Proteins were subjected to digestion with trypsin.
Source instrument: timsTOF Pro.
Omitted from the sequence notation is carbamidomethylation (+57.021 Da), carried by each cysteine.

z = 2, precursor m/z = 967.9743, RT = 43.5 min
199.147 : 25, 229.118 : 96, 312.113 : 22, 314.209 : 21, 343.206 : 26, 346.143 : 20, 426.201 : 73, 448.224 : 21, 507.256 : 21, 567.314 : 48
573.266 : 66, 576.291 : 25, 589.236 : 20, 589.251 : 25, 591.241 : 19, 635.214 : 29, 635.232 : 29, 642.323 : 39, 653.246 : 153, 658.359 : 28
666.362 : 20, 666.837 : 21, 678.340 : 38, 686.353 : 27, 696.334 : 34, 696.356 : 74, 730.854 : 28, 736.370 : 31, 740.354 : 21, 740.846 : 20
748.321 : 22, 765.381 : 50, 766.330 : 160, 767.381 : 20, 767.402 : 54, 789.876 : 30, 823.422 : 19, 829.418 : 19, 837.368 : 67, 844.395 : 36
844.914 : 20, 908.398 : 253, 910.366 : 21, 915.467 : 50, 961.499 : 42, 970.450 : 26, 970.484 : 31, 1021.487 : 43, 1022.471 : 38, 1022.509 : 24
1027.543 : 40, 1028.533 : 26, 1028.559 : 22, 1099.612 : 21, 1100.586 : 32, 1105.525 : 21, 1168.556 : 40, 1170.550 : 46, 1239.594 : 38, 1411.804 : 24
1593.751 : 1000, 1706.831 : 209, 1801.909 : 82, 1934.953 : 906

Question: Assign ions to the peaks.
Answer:
653.25: y5
766.33: y6 +L
837.37: y7 +A
908.40: y8 +A
1021.49: y9 +I
1168.56: y10 +F
1239.59: y11 +A
1593.75: y14 +PQE
1706.83: y15 +I
229.12: b2 +VE
567.31: b5 +IPQ
696.36: b6 +E
1027.54: b9 +AFI
1801.91: b16
589.25: y5-CH4SO
635.23: y5-H2O
748.32: y6-H2O
844.91: y15-H2O++
678.34: b6-H2O
314.21: a3
1934.95: parent
426.20: int(PQEA)
573.27: int(PQEAF)
686.35: int(PQEAFI)

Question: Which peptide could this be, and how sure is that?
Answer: VEIPQEAFIAALKM(+15.99)DED (very high)

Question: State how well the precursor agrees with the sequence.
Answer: Expected m/z 967.9744; deviation -0.1 ppm.

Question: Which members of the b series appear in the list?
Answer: b2, b5, b6, b9 and b16.